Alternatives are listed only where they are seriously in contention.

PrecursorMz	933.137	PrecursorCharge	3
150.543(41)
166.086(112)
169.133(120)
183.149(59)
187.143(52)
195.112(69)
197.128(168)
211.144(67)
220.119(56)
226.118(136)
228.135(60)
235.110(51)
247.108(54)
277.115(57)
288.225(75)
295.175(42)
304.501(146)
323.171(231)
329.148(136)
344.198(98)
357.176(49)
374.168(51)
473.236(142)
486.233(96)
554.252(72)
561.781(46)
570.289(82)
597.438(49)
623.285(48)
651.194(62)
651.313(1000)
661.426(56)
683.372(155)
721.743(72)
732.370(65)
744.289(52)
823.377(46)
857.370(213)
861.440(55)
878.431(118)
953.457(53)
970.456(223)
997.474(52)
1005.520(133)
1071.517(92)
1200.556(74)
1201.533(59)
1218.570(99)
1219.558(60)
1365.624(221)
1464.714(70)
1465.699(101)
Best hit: YAQDEHLITFFVPVFEPLPPQYF, 99%
Molecular formula: C139H189N27O35 | Monoisotopic mass: 2796.3839 Da | Backbone bonds with an ion: 13 of 22 | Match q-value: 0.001 | Source protein: U5 small nuclear ribonucleoprotein 200 kDa helicase (SNRNP200, O75643) | Specificity: one end was not made by the enzyme
Peak assignments:
* 166.086 = y1+
* 169.133 = internal VP-CO
* 183.149 = internal PL-CO
* 195.112 = internal PP
* 197.128 = internal VP
* 211.144 = internal PL
* 226.118 = internal PQ
* 235.110 = b2+
* 277.115 = internal FE
* 323.171 = internal PPQ
* 329.148 = y2+
* 374.168 = internal FEP
* 473.236 = internal PVFE
* 486.233 = internal PPQY
* 554.252 = y4+
* 570.289 = internal PVFEP
* 651.313 = y5+
* 683.372 = internal PVFEPL
* 744.289 = b6+
* 857.370 = b7+
* 861.440 = y7+
* 970.456 = b8+
* 1071.517 = b9+
* 1200.556 = b10-H2O+
* 1201.533 = b10-NH3+
* 1218.570 = b10+
* 1365.624 = b11+
* 1464.714 = b12+

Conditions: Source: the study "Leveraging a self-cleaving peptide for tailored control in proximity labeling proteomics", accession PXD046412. The sample originates from Homo sapiens. Experimental condition: material: cells; extract: streptavidin pull-down of biotinylated proteins. Enzyme used for proteolysis: trypsin. Spectrometer: Q Exactive HF. The software merged each recognised isotope cluster into one peak at charge 1.